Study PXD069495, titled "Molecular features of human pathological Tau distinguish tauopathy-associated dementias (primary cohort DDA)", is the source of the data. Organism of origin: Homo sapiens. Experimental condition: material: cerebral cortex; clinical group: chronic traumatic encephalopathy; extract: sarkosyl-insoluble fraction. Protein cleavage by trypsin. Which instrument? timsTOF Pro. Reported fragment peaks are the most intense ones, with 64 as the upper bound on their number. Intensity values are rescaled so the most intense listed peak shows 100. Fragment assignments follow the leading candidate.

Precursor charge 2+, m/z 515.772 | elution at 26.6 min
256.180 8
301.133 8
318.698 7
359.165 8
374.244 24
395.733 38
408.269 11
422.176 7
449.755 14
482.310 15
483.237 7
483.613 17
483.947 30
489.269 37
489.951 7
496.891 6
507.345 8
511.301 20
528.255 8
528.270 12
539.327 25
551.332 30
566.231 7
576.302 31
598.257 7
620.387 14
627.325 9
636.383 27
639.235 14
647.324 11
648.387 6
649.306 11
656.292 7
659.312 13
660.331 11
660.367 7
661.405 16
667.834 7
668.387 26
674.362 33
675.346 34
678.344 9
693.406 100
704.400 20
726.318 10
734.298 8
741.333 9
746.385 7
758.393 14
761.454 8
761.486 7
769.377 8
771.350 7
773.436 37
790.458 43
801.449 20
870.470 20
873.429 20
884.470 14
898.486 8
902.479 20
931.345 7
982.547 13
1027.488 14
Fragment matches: y4 at 489.269 | y5 +S at 576.302 | y6 +K at 704.400 | y7 +P at 801.449 | b7 at 769.377 | y3-NH3 at 359.165
Candidate peptides:
  NDPKSINSR (90%)
Modified residues: none
Formula: C41H71N15O16
Theoretical neutral mass: 1029.5203 Da
Explained intensity: 12%
Stretches of unproven order: N1-D2, I6-N7, S8-R9